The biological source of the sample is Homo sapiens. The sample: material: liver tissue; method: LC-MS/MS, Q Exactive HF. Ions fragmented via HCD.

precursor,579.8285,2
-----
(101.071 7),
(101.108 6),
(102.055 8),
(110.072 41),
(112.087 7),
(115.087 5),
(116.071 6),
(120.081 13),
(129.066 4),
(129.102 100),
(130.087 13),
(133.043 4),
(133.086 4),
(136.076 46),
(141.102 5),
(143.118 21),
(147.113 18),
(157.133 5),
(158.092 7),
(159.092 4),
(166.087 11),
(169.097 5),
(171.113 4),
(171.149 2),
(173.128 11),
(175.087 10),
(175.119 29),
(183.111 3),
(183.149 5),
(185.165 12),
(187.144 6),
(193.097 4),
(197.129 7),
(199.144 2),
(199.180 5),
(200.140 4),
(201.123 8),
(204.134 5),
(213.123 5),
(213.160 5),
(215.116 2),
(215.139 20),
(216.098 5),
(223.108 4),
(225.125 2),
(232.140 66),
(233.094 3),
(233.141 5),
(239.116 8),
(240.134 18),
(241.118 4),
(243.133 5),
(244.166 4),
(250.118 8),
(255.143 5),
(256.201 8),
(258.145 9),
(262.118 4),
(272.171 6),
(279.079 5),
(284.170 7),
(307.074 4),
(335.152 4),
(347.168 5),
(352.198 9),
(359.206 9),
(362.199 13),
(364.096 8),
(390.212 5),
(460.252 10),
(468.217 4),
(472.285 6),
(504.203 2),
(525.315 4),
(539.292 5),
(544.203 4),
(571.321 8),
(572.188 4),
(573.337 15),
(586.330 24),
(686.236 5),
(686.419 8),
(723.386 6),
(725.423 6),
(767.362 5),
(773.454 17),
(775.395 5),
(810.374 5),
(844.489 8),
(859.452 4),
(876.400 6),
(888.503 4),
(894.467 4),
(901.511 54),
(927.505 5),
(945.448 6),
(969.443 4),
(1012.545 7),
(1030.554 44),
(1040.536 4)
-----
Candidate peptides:
1. KEGASILLDGR: high, 99%
Molecular formula: C49H87N15O17
Error: +1.7 ppm
Cleavages seen: 10 of 10
Protein match: Methylmalonate-semialdehyde/malonate-semialdehyde dehydrogenase [acylating], mitochondrial (ALDH6A1, Q02252)
Protein positions: 376-386
Organism: Homo sapiens
Neutral mass: 1157.642 Da
Peak identities: 232.140 (y2); 901.511 (y9); 1030.554 (y10); 175.119 (y1); 240.134 (b2-H2O); 773.454 (y7); 573.337 (y5); 460.252 (y4); 258.145 (b2); 844.489 (y8); 102.055 (imm E); 686.419 (y6); 158.092 (y1-NH3); 112.087 (imm R-NH3); 1012.545 (y10-H2O); 101.108 (a1); 347.168 (y3); 216.098 (GAS internal); 241.118 (b2-NH3); 215.116 (y2-NH3)